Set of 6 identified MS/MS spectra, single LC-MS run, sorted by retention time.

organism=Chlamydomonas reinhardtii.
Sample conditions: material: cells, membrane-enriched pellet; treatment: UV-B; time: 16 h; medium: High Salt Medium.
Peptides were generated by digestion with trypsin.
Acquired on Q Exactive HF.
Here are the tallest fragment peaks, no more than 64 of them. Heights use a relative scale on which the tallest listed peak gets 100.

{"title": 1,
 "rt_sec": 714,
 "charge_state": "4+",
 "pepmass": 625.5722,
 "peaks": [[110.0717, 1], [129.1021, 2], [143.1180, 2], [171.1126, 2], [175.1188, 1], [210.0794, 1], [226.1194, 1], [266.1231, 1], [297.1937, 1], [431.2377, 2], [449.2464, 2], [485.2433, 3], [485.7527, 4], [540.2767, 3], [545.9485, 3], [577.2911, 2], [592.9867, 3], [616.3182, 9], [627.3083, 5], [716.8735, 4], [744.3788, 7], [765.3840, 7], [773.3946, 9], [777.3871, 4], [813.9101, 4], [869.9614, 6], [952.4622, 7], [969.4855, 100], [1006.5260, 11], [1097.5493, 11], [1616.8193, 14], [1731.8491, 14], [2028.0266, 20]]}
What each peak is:
175.1188  y1
431.2377  y4
616.3182  y6
744.3788  y7
969.4855  y9
485.2433  y9^2+
1097.5493  y10
773.3946  y14^2+
1616.8193  y15
1731.8491  y16
2028.0266  y19
171.1126  b2
952.4622  y9-17
143.1180  a2
226.1194  int(QP)
266.1231  int(HQ)
297.1937  int(PAK)
110.0717  H immonium
Sequences that fit:
1. VAATEPAKDAPTLHQPQQGQGQAR (probable, 90%)
From protein: RRM domain-containing protein (CHLRE_02g095101v5, A0A2K3E1R0); Residues: 1255-1278

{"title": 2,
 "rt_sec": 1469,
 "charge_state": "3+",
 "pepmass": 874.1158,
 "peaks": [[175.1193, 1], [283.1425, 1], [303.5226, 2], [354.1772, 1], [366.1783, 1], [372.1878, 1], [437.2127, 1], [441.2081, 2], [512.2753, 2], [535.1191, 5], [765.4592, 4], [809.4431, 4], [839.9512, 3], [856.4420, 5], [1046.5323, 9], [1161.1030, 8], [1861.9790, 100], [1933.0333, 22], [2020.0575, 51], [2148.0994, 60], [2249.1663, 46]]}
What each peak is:
175.1193  y1
765.4592  y7
1861.9790  y18
1933.0333  y19
2020.0575  y20
2148.0994  y22
2249.1663  y23
372.1878  b5
283.1425  b4-18
354.1772  b5-18
Sequences that fit:
1. AAGTATGASAPSPSEEGVGTRPPSLPVR (probable, 90%)
From protein: ER membrane protein complex subunit 10 (CHLRE_14g618950v5, A0A2K3CXT6); Residues: 128-155

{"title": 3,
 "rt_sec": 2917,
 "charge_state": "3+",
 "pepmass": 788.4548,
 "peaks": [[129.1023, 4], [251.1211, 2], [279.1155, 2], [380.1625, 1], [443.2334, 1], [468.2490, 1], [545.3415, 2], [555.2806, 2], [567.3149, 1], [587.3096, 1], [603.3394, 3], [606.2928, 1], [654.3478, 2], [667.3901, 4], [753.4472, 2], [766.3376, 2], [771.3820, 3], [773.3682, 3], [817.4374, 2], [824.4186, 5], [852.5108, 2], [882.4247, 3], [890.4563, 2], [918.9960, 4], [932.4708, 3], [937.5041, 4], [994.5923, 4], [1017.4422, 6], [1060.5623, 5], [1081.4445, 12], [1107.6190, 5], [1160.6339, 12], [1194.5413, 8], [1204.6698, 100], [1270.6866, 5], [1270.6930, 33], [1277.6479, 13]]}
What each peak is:
603.3394  y6
817.4374  y8
932.4708  y9
1060.5623  y10
1270.6930  y12
918.9960  y18^2+
753.4472  b7
852.5108  b8
994.5923  b10
129.1023  y1-18
567.3149  int(PEVAAV)
Sequences that fit:
1. KVLVSPEVAAVPLKDVDGQLASK (probable, 90%)

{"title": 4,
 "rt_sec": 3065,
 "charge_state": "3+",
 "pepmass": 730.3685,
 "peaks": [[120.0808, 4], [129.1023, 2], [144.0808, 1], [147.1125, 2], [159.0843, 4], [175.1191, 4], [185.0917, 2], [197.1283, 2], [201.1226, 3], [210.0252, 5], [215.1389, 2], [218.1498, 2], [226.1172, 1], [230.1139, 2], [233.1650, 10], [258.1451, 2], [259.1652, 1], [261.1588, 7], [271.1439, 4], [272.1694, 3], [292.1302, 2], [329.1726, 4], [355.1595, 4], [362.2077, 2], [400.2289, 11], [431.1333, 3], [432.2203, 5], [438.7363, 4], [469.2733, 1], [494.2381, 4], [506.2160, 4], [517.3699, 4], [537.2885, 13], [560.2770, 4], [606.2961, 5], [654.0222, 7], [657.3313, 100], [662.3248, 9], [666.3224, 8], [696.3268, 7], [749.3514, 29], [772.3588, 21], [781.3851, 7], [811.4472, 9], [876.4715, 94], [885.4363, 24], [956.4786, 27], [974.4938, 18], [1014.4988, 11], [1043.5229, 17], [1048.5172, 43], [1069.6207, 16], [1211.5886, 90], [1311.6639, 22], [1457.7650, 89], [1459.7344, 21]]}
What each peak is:
175.1191  y1
400.2289  y3
537.2885  y4
666.3224  y5
876.4715  y7
438.7363  y7^2+
1048.5172  y9
1211.5886  y10
606.2961  y10^2+
261.1588  b2
233.1650  a2
120.0808  F immonium
Sequences that fit:
1. FLITSTSEVYGDPLEHPQR (probable, 90%)
From protein: UDP-glucuronate decarboxylase (CHLRE_03g169400v5, A8IEW6); Residues: 127-145

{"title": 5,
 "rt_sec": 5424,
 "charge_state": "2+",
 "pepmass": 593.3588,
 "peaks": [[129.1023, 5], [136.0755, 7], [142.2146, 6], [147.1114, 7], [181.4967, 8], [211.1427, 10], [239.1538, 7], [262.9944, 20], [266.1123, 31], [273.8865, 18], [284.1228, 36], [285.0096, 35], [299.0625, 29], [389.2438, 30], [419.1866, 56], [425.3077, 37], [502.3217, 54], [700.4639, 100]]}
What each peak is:
147.1114  y1
389.2438  y3
502.3217  y4
700.4639  y6
129.1023  y1-18
284.1228  b3-18
Sequences that fit:
1. [+42.0106]-ASTAIVVILEK (probable, 90%)
From protein: TATA-binding protein interacting (TIP20) domain-containing protein (CHLRE_03g177053v5, A0A2K3DXH4); Residues: 2-12

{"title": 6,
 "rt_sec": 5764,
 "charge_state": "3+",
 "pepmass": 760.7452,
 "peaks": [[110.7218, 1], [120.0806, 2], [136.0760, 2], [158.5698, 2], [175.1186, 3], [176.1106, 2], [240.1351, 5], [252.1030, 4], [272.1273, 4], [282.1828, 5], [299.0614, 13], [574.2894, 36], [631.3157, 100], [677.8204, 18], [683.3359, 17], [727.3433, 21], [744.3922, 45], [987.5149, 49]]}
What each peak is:
175.1186  y1
574.2894  y5
631.3157  y6
744.3922  y7
987.5149  y10
683.3359  b7
240.1351  b3-18
Sequences that fit:
1. TGVEPQAIGDIVIGSVLGPSSQR (probable, 90%)
From protein: acetyl-CoA C-acyltransferase (CHLRE_17g723650v5, A8J6J6); Residues: 87-109